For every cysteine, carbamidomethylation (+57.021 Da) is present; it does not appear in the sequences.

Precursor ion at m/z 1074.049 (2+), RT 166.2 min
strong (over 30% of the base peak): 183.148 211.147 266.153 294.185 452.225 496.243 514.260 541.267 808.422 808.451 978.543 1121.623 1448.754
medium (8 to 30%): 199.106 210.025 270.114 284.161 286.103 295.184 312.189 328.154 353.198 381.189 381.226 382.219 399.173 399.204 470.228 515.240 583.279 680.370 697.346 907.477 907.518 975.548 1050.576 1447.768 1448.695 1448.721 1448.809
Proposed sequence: VSPLTSDPTEAAAVGAVEASFK, 0.90
Mods: none; Formula: C94H151N23O34; Calculated monoisotopic mass: 2146.0794 Da; Explained intensity: 41%; Source protein: Pyruvate kinase (pkm.L, A0A8J1MGQ5); Protein's organism: Xenopus laevis; Measured neutral mass: 2146.083 Da; Stretches of unproven order: V1-P3, L4-D7, P8-A12, G15-A16, V17-A19, F21-K22
Peak assignments: 294.185 is y(2) | 381.226 is y(3) | 680.370 is y(6) | 808.422 is y(8) | 907.477 is y(9) | 978.543 is y(10) | 1447.768 is y(15) | 284.161 is b(3) | 266.153 is b(3)-H2O | 328.154 is internal PTE | 470.228 is internal PTEAA | 514.260 is internal PLTSD | 541.267 is internal PTEAAA | 295.184 is y(2) isotope | 1448.754 is y(15) isotope

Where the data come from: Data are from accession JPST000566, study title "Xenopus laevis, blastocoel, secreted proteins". Derived from Xenopus laevis. Proteome analysis of blastocoel fluid from Xenopus laevis embryos to identify secreted proteins, using sensitive nanoLC-MS/MS with miniaturized spray columns. Digested with trypsin.